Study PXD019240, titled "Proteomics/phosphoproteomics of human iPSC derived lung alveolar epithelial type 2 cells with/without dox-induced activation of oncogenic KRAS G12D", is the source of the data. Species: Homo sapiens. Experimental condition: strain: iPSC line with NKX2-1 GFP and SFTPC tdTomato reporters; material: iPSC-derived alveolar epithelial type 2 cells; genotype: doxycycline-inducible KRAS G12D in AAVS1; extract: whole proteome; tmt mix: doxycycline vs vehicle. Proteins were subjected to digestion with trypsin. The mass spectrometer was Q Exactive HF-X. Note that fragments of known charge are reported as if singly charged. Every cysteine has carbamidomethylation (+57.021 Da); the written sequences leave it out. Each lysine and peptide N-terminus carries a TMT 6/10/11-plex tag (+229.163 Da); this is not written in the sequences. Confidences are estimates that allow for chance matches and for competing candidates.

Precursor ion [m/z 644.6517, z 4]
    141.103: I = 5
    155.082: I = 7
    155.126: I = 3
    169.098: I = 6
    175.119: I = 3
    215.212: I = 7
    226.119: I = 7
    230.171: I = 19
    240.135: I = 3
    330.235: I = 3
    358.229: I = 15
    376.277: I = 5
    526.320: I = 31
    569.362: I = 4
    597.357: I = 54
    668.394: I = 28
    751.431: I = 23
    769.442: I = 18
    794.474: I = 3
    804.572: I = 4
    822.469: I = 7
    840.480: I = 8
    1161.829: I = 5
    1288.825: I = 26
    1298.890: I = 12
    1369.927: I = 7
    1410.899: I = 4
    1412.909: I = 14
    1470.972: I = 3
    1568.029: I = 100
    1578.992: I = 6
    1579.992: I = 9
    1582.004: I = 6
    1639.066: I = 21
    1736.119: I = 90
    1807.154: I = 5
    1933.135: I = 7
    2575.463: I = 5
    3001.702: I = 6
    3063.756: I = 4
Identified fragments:
m/z 376.277: y1
m/z 804.572: y3
m/z 1161.829: y4
m/z 1298.890: y5
m/z 1369.927: y6
m/z 1470.972: y7
m/z 1568.029: y8
m/z 1639.066: y9
m/z 1736.119: y10
m/z 1807.154: y11
m/z 358.229: b2
m/z 526.320: b4
m/z 597.357: b5
m/z 668.394: b6
m/z 769.442: b7
m/z 840.480: b8
m/z 751.431: b7-H2O
m/z 822.469: b8-H2O
m/z 330.235: a2
m/z 569.362: a5
m/z 141.103: int AP-CO
m/z 169.098: int AP
m/z 240.135: int APA
m/z 230.171: whole tag
Putative peptide: GAPAAATAPAPTAHKAKK (confidence 99%)
Chemical formula: C105[13C]16H203N27[15N]4O29
Mass error: -0.2 ppm
Intensity explained: 80%
Cleavages seen: 14 of 17
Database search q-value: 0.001
Protein: Histone H1.10 (H1-10, Q92522)
Precursor neutral mass: 2574.578 Da
Order not fixed by the main ion series: G1-A2, P3-A4, A16-K17